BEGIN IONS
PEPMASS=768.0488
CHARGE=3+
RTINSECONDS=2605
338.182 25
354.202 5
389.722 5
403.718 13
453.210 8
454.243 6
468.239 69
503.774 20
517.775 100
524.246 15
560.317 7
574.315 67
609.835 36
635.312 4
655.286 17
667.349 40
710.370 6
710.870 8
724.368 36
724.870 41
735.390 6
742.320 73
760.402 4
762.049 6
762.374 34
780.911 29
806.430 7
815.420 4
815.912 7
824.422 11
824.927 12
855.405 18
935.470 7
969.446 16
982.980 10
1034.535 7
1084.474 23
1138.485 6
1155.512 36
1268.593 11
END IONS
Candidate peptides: {"VGTRPSHAEVLADNLSMADYR": "confident"}
Molecular formula: C97H156N30O33S
Theoretical neutral mass: 2301.1172 Da
Mass error: +3.2 ppm
Backbone bonds with an ion: 13 of 20
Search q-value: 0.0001
Residues whose order the peaks leave open: V1-H7, Y20-R21
Fragment ions: y2 = 338.182 | y3 = 453.210 | y4 = 524.246 | y5 = 655.286 | y6 = 742.320 | y7 = 855.405 | y8 = 969.446 | y9 = 1084.474 | y10 = 1155.512 | y11 = 1268.593 | b7 = 735.390 | b8 = 806.430 | b8(2+) = 403.718 | b9 = 935.470 | b9(2+) = 468.239 | b10 = 1034.535 | b10(2+) = 517.775 | b11(2+) = 574.315 | b12(2+) = 609.835 | b13(2+) = 667.349 | b14(2+) = 724.368 | b15(2+) = 780.911 | b16(2+) = 824.422 | b19(2+) = 982.980 | y10-17 = 1138.485 | b16-18(2+) = 815.420 | b16-17(2+) = 815.912 | parent-18(3+) = 762.049 | parent-17(3+) = 762.374 | b14(2+) isotope = 724.870 | b16(2+) isotope = 824.927

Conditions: Organism(s): Adineta vaga. Conditions of this sample: material: whole animal soluble protein extract. The proteins underwent trypsin digestion. Instrument used: timsTOF Pro.